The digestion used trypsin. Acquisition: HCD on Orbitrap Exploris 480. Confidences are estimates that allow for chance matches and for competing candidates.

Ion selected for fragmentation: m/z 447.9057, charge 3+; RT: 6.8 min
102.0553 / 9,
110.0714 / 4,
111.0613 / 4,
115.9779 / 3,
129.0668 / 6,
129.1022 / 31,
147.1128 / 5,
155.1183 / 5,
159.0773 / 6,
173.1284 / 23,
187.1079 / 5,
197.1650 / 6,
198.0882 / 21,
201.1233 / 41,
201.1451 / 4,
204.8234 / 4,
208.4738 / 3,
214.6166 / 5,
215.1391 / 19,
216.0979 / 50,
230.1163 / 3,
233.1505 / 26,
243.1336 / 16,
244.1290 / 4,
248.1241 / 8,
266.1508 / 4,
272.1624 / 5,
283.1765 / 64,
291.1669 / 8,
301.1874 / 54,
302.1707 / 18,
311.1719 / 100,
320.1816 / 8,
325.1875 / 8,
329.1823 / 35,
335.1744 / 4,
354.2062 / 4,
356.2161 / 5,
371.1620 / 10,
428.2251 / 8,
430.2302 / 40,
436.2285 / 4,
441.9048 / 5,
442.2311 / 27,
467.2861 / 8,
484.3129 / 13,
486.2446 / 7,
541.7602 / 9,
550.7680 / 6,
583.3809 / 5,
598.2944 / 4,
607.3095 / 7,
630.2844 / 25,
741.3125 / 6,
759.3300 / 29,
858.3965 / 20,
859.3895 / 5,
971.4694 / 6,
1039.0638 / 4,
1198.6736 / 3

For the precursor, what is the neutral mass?
1340.695 Da, calculated as (m/z − 1.00728) × 3.

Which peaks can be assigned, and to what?
y1-H2O (129.10); y7 (759.33); p-NH3^3+ (442.23); y6 (630.28); y8 (858.40); b4 (484.31); y7-H2O^2+ (371.16); imm E (102.06); y10-H2O^2+ (541.76); b4-NH3 (467.29); y4 (428.23); y3 (291.17); y11^2+ (607.31); y9^2+ (486.24); y7-H2O (741.31); y10^2+ (550.77); b5 (583.38); y1 (147.11); internal IEI (356.22); p-H2O^3+ (441.90); y4^2+ (214.62); imm H (110.07); b3-NH3 (354.21)

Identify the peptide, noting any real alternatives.
KIEIVESDHGSK (confidence 99%)

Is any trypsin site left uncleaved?
Missed after K1; count 1.

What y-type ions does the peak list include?
y1, y3, y4, y6, y7, y8, y9, y10 and y11.

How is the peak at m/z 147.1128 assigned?
The peak at m/z 147.1128 is the ion y1, which here means the last residue (K), charge 1+.

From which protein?
Branched-chain amino acid transport system substrate-binding protein (SAMN02745218_00232, A0A1M4T5R2, Desulfofundulus australicus), residues 83 to 94; the same sequence is also encoded elsewhere (other genes: 1).